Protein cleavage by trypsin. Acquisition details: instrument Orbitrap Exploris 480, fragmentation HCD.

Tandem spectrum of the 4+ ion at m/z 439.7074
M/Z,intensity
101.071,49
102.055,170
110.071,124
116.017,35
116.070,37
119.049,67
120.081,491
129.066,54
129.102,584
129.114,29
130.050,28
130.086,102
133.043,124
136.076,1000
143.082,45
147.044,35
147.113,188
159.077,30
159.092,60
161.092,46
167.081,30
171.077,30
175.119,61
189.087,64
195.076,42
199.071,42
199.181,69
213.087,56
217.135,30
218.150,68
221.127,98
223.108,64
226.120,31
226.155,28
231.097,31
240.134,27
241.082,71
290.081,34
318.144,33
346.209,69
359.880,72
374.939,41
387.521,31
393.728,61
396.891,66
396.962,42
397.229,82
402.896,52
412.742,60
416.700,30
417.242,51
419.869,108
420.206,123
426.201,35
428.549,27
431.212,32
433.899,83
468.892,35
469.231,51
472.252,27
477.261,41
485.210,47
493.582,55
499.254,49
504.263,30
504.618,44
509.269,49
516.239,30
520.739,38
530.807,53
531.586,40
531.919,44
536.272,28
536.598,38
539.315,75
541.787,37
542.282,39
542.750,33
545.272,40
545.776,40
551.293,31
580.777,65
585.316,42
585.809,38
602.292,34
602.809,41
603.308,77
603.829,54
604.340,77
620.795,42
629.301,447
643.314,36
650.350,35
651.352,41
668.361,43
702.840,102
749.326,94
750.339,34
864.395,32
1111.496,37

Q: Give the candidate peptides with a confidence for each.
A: YSTFPHRADGDYGAAK
P(correct): 99%

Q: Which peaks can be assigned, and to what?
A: 110.071: Imm-H, 120.081: Imm-F, 129.102: y1-H2O, 129.114: Imm-R, 130.086: y1-NH3, 136.076: Imm-Y, 147.113: y1, 218.150: y2, 223.108: a2, 346.209: y4, 387.521: y11+++, 419.869: y12+++, 420.206: y12+++ isotope, 468.892: y13+++, 469.231: y13+++ isotope, 509.269: y5, 531.586: y15+++, 531.919: y15+++ isotope, 580.777: y11++, 620.795: y12-NH3++, 629.301: y12++, 702.840: y13++

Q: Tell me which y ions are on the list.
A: y1, y2, y4, y5, y11, y12, y13 and y15.

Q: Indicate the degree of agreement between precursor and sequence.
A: Against the calculated m/z of 439.7076, the error is -0.4 ppm.

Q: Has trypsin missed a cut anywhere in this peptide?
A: 1 found, after R7.

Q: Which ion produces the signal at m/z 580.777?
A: The ion observed at m/z 580.777 is y11++. It represents the last 11 residues (HRADGDYGAAK), charge 2+.